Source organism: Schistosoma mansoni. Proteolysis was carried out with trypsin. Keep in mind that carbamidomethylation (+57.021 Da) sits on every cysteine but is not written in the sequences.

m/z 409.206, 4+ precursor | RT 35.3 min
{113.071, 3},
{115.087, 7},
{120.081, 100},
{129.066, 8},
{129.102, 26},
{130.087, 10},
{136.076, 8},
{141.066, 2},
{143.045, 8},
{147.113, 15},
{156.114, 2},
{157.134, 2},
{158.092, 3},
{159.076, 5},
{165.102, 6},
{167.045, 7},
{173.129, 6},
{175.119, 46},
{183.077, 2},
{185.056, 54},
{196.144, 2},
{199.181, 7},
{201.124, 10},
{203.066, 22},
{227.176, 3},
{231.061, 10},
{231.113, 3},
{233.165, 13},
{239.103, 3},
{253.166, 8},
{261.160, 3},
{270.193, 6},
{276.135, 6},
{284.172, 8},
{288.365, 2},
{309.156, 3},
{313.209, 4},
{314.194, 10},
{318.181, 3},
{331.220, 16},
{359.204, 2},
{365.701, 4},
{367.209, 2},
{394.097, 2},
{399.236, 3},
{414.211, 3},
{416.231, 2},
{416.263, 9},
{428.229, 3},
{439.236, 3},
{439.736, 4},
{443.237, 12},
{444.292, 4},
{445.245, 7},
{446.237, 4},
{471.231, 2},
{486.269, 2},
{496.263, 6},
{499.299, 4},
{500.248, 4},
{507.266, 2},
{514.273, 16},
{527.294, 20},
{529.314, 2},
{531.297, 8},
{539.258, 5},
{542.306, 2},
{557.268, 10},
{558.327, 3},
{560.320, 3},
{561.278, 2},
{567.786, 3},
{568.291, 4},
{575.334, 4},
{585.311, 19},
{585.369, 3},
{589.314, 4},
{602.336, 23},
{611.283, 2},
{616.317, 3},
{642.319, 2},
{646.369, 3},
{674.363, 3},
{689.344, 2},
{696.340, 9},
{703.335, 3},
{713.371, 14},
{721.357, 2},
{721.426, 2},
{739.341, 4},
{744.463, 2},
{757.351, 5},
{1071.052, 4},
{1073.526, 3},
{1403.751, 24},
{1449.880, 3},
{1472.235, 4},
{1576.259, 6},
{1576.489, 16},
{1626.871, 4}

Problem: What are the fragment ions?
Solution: 175.119 is y1, 331.220 is y2, 531.297 is y4, 602.336 is y5, 365.701 is y6++, 439.236 is y7++, 567.786 is y9++, 1403.751 is y11, 231.061 is b2, 500.248 is b4, 757.351 is b6, 158.092 is y1-NH3, 313.209 is y2-H2O, 314.194 is y2-NH3, 443.237 is y3-NH3, 514.273 is y4-NH3, 585.311 is y5-NH3, 713.371 is y6-NH3, 611.283 is b5-H2O, 739.341 is b6-H2O, 203.066 is a2, 270.193 is internal LR, 276.135 is internal QF, 399.236 is internal LRE, 414.211 is internal REQ, 527.294 is internal LREQ, 561.278 is internal REQF, 120.081 is imm F

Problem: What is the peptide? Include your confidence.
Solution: DDLREQFQAAERR
Assignment confidence: 99%